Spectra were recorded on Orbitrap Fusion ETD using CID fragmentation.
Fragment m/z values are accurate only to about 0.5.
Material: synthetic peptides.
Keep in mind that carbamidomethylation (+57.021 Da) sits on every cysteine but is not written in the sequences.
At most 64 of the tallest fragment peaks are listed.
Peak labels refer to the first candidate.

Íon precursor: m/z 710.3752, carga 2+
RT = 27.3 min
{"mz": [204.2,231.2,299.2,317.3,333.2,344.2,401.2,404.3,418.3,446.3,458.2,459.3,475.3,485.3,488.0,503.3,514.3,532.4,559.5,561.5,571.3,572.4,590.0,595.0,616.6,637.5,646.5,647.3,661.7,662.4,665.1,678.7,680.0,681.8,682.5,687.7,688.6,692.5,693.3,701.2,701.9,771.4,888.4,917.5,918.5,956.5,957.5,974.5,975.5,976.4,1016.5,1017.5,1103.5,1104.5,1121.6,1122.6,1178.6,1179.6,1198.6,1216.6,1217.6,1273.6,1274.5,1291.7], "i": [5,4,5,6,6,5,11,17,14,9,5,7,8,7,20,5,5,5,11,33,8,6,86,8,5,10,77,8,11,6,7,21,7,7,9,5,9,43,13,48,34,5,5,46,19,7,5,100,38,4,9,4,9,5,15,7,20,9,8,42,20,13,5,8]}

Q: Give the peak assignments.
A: 204.2 (y(2)+), 317.3 (y(3)+), 404.3 (y(4)+), 418.3 (a(5)+), 446.3 (b(5)+), 459.3 (y(8)++), 475.3 (a(6)+), 485.3 (b(6)-H2O+), 488.0 (y(9)++), 503.3 (b(6)+), 514.3 (y(5)-H2O+), 532.4 (y(5)+), 561.5 (y(10)++), 590.0 (y(11)++), 637.5 (b(13)++ or y(12)-H2O++), 646.5 (y(12)++), 681.8 (y(13)++), 692.5 (y(6)+), 693.3 (y(6)+ M+1), 701.2 (prec-H2O++), 888.4 (b(9)+), 917.5 (y(8)+), 918.5 (y(8)+ M+1), 956.5 (y(9)-H2O+), 974.5 (y(9)+), 975.5 (y(9)+ M+1), 1016.5 (b(10)+), 1017.5 (b(10)+ M+1), 1103.5 (b(11)+), 1121.6 (y(10)+), 1122.6 (y(10)+ M+1), 1178.6 (y(11)+), 1179.6 (y(11)+ M+1), 1198.6 (b(12)-H2O+), 1216.6 (b(12)+), 1217.6 (b(12)+ M+1), 1273.6 (b(13)+), 1274.5 (b(13)+ M+1), 1291.7 (y(12)+)

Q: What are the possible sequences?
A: GALGFGPQCKSIGK
Reliability: confident, 99%

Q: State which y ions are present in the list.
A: y2, y3, y4, y5, y6, y8, y9, y10, y11, y12 and y13.